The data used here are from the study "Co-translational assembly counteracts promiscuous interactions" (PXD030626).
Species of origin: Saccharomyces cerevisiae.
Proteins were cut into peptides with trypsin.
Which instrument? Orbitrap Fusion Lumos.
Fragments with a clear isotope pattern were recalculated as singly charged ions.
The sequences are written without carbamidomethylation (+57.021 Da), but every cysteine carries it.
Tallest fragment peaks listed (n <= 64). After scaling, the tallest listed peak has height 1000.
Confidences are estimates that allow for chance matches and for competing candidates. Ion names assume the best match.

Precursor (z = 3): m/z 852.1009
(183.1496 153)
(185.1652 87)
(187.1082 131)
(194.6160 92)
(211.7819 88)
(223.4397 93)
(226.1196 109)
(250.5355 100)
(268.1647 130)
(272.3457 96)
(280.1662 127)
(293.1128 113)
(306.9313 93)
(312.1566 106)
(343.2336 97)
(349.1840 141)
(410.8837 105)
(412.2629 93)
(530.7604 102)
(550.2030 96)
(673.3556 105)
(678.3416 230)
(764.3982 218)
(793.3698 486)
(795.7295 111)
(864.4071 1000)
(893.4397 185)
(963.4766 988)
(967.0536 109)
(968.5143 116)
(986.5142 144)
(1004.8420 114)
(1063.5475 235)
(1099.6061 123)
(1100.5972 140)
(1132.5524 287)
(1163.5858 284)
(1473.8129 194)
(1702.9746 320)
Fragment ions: y3 (349.1840) | y6 (678.3416) | y7 (793.3698) | y8 (864.4071) | y9 (963.4766) | y11 (1163.5858) | b2 (187.1082) | b11 (986.5142) | b12 (1099.6061) | b3-H2O (268.1647) | b11-H2O (968.5143) | int YE (293.1128)
Proposed sequence: VSVSGGSLIDALYESLVADESLSSR
Confidence: probable, 90%
Other candidates: -
Mods: none; Elemental formula: C109H180N28O42; Monoisotopic mass: 2553.2810 Da; Mass error: -0.0 ppm; Protein: 6-phosphogluconolactonase 3 (SOL3, P38858); Species: Saccharomyces cerevisiae; Precursor neutral mass: 2553.281 Da